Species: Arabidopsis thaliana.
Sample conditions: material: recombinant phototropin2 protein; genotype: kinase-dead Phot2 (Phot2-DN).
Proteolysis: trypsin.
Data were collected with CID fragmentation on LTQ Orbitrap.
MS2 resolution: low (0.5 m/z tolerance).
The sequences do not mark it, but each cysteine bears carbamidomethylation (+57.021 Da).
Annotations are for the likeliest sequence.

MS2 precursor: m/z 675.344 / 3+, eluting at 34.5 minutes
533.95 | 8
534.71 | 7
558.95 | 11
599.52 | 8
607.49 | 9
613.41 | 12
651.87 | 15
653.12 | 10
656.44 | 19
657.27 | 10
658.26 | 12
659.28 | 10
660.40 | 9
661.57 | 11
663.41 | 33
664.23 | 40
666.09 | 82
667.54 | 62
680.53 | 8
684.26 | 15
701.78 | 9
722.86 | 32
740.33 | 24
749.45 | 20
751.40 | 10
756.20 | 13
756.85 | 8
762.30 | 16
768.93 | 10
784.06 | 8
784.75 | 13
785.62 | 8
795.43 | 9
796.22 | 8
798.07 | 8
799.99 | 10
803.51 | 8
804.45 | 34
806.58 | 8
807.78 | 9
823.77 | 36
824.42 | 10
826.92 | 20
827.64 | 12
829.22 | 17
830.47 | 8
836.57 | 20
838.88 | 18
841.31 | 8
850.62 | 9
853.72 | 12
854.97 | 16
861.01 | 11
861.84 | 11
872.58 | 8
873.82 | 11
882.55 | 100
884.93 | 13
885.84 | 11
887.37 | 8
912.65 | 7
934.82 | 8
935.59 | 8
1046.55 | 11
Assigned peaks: y6 756.20 | y13++ 740.33 | y15++ 853.72 | y16++ 882.55 | b6 658.26 | b8 830.47 | y14++ or b15++ 804.45
Match: FIGVQLDGSDHVEPLQNR
Confidence in the match: weak, 55%
Also possible: nothing close
Precursor neutral mass: 2023.010 Da